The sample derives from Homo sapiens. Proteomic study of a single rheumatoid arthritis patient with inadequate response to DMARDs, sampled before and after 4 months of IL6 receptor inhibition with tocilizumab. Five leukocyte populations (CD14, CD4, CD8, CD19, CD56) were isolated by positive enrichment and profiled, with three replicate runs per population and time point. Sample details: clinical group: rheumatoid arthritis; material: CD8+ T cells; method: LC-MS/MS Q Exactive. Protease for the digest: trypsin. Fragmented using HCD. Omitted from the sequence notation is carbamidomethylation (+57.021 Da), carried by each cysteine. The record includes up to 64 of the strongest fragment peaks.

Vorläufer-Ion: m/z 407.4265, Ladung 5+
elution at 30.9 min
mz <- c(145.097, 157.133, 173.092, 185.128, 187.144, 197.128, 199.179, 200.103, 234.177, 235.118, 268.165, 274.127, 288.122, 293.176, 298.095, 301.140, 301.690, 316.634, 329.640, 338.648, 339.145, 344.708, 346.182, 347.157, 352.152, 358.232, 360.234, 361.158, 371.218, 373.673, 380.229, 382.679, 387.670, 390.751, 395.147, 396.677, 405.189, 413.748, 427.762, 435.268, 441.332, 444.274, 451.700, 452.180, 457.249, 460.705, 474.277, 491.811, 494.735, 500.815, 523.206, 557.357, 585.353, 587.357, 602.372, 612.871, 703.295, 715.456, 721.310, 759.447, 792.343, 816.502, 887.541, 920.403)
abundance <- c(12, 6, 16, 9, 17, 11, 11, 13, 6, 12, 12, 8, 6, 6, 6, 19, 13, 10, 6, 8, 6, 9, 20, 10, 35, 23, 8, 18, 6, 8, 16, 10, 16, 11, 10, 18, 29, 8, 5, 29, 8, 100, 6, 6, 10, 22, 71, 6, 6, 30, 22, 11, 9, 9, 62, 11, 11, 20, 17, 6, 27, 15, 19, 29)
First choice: AGPHCPTAQLIATLKNGRK (0.99)
Mods: only the fixed ones
Calculated monoisotopic mass: 2032.1000 Da
Precursor mass error: -1.9 ppm
Backbone bonds with an ion: 11 of 18
Neutral mass: 2032.096 Da
Order not fixed by the main ion series: A1-C5, P6-T7, G17-K19
Interpreted peaks: 360.23 = y3, 474.28 = y4, 602.37 = y5, 301.69 = y5 2+, 715.46 = y6, 358.23 = y6 2+, 816.50 = y7, 887.54 = y8, 444.27 = y8 2+, 500.82 = y9 2+, 557.36 = y10 2+, 523.21 = b5, 721.31 = b7, 361.16 = b7 2+, 792.34 = b8, 396.68 = b8 2+, 920.40 = b9, 460.71 = b9 2+, 457.25 = y4-NH3, 293.18 = y5-NH3 2+, 435.27 = y8-H2O 2+, 491.81 = y9-H2O 2+, 612.87 = y11-NH3 2+, 703.30 = b7-H2O, 352.15 = b7-H2O 2+, 387.67 = b8-H2O 2+, 451.70 = b9-H2O 2+, 145.10 = int TA-CO, 157.13 = int IA-CO, 173.09 = int TA, 185.13 = int IA, 200.10 = int AQ, 235.12 = int PH, 298.10 = int HC, 395.15 = int PHC